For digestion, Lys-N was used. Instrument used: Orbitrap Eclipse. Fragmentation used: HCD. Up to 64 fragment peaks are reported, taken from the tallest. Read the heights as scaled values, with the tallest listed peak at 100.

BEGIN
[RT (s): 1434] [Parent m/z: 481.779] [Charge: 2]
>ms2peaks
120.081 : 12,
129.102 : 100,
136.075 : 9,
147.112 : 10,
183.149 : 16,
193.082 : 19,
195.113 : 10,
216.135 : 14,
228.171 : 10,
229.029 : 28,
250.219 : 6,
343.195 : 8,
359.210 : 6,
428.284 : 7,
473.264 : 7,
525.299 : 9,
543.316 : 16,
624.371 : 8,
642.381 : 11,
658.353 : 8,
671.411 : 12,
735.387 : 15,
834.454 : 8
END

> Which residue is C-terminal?
Serine [S].

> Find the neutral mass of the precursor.
961.543 Da = 2 × (m/z − 1.00728).

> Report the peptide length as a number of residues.
Length: 9 residues.

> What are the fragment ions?
193.08 is y2, 735.39 is y7, 834.45 is y8, 228.17 is b2, 343.20 is b3, 543.32 is b5, 671.41 is b6, 525.30 is b5-H2O, 473.26 is prec-NH3^2+, 428.28 is int. ISKV

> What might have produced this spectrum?
KVDISKVSS (prob. 0.99)

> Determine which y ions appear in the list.
y2, y7 and y8.

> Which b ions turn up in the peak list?
b2, b3, b5 and b6.